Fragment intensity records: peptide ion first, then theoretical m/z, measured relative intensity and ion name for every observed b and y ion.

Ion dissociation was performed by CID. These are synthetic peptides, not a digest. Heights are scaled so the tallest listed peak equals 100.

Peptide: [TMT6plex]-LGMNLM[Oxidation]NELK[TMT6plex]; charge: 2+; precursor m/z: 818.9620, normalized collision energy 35
343.254 50 b1
376.276 50 y1
489.360 100 y2
531.316 50 b3

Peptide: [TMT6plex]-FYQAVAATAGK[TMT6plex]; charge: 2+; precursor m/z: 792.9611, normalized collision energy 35
376.276 13 y1
377.239 33 b1
433.297 28 y2
504.334 31 y3
540.302 33 b2
605.382 49 y4
668.361 53 b3
676.419 64 y5
739.398 74 b4
747.456 100 y6
838.466 81 b5
846.525 55 y7
909.503 47 b6
917.562 46 y8
980.540 43 b7
1045.620 29 y9
1081.588 18 b8
1152.625 5 b9
1208.684 37 y10
1209.646 22 b10

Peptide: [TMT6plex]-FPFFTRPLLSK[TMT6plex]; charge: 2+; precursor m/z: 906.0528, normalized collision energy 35
376.276 8 y1
377.239 37 b1
463.308 8 y2
474.291 1 b2
576.392 4 y3
595.877 1 y8++
621.360 4 b3
674.903 3 b9++
689.476 2 y4
717.937 44 y10++
768.428 7 b4
786.529 27 y5
869.476 4 b5
942.630 3 y6
1025.577 12 b6
1043.677 5 y7
1190.746 4 y8
1235.714 2 b8
1337.814 3 y9
1348.798 5 b9
1434.867 100 y10
1435.830 86 b10

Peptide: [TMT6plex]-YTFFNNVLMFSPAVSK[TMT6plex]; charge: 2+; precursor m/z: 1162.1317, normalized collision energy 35
376.276 11 y1
393.234 8 b1
463.308 36 y2
494.281 17 b2
548.307 8 y8++
562.376 19 y3
604.849 3 y9++
641.350 7 b3
711.405 9 y11++
730.466 89 y5
788.418 32 b4
817.498 70 y6
841.961 11 y13++
902.461 16 b5
964.567 72 y7
966.019 14 y15++
1016.504 36 b6
1095.607 52 y8
1115.572 100 b7
1208.691 65 y9
1228.656 70 b8
1307.760 8 y10
1359.697 44 b9
1506.765 20 b10
1535.845 20 y12
1593.797 29 b11
1682.914 3 y13
1761.887 4 b13
1829.982 8 y14
1860.956 3 b14
1931.030 6 y15
1947.988 5 b15

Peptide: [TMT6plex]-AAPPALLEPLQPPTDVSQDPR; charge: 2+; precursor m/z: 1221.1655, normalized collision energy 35
372.244 10 b2
469.297 2 b3
602.289 3 y5
637.387 6 b5
676.844 1 y12++
701.358 20 y6
750.471 17 b6
816.385 1 y7
863.555 16 b7
987.021 2 y18++
992.598 74 b8
1014.485 4 y9
1035.547 50 y19++
1071.066 6 y20++
1089.651 3 b9
1111.538 100 y10
1202.735 16 b10
1239.596 1 y11
1330.793 86 b11
1427.846 1 b12
1449.733 69 y13
1578.776 14 y14
1691.860 9 y15
1740.973 24 b15
1804.944 4 y16
1840.042 6 b16
1875.981 2 y17
1973.034 4 y18

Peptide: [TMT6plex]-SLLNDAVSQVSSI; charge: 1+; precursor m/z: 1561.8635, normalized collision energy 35
543.370 11 b3
657.413 13 b4
772.440 100 b5
843.477 51 b6
942.546 88 b7
1029.578 25 b8
1157.636 61 b9
1256.705 88 b10
1343.737 26 b11
1430.769 13 b12

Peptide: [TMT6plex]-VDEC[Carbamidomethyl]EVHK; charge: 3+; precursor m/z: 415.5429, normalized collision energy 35
284.172 1 y2
329.239 1 b1
336.660 4 y5++
383.240 3 y3
401.182 5 y6++
444.266 8 b2
458.695 1 y7++
512.283 3 y4
549.758 5 b7++
573.308 100 b3
672.313 1 y5

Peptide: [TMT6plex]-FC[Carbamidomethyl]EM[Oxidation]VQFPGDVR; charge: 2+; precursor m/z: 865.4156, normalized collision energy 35
274.187 78 y2
543.289 22 y5
666.312 22 b3
690.357 11 y6
1040.474 22 b6
1187.543 33 b7
1456.644 100 b10